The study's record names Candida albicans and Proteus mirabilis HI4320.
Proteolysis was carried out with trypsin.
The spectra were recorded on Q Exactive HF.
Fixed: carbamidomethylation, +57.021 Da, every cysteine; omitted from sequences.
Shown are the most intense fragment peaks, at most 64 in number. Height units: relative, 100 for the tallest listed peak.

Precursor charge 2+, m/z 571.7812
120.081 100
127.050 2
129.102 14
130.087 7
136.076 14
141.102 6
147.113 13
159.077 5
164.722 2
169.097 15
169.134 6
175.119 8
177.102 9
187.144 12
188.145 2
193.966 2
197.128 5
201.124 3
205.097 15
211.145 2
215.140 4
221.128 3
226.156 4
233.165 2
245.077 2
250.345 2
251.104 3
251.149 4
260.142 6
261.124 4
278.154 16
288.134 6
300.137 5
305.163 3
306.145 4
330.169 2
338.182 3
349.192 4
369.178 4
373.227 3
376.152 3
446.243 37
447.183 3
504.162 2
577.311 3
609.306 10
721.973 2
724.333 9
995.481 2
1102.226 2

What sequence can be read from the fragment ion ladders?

Precursor m/z 571.7812, charge 2+, neutral mass 1141.548 Da.

y series, C-terminal residue first, counted from water plus a proton (19.018):
y1 147.113: +128.095 = K
y2 278.154: +131.041 = M
y3 349.192: +71.038 = A
y4 446.243: +97.051 = P
y5 609.306: +163.063 = Y
y6 724.333: +115.027 = D
y? 995.481: +271.148 = a gap, perhaps D + R
Delta mass, final y ion to intact peptide (MH+): 147.07 = F

b series from the N-terminal end, starting value H+ (1.007):
b2 205.097: +204.090 = a gap, perhaps F + G
b3 306.145: +101.048 = T

Given the precursor mass, the b ion at 205.097 and the y ion at 995.481 break bonds that are 57.02 apart: G
Given the precursor mass, the b ion at 306.145 and the y ion at 724.333 break bonds that are 113.08 apart: L/I

Match = FGTLDYPAMK, mass (calc.) = 1141.548 Da. Telling L from I takes more than these masses.

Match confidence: 0.99
Annotated peaks: 120.081: imm. F, 129.102: y1-H2O, 130.087: y1-NH3, 136.076: imm. Y, 141.102: PA-CO internal, 147.113: y1, 159.077: GT internal, 169.097: PA internal, 177.102: a2, 187.144: TL-CO internal, 197.128: TL-H2O internal, 205.097: b2, 215.140: TL internal, 260.142: y2-H2O, 261.124: y2-NH3, 278.154: y2, 288.134: b3-H2O, 300.137: PAM internal, 306.145: b3, 349.192: y3, 376.152: DYP internal, 446.243: y4, 609.306: y5, 724.333: y6, 995.481: y9